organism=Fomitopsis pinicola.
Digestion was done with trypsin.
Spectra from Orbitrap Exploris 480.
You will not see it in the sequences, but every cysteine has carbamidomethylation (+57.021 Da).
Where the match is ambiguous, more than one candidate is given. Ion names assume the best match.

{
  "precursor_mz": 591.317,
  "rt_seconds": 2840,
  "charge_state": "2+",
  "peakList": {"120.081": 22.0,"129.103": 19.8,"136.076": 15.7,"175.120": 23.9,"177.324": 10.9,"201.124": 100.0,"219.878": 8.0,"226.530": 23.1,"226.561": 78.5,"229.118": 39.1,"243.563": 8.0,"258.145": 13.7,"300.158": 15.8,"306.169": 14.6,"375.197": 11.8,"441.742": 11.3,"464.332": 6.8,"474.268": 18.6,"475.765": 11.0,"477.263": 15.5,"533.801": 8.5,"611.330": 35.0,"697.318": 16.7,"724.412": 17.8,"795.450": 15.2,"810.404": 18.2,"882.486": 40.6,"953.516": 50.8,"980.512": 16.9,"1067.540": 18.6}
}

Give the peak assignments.
| m/z | ion |
|---|---|
| 175.120 | y_1 |
| 375.197 | y_3 |
| 474.268 | y_4 |
| 611.330 | y_5 |
| 306.169 | y_5++ |
| 724.412 | y_6 |
| 795.450 | y_7 |
| 882.486 | y_8 |
| 441.742 | y_8++ |
| 953.516 | y_9 |
| 477.263 | y_9++ |
| 533.801 | y_10++ |
| 229.118 | b_2 |
| 300.158 | b_3 |
| 201.124 | a_2 |

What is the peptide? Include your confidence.
DIASALHVAER - firm, 99%
Probably co-isolated: ISGLIYEETR, charge 2, m/z 590.81; its peaks: b_3 258.145, y_5 697.318, y_6 810.404, y_8 980.512, y_9 1067.540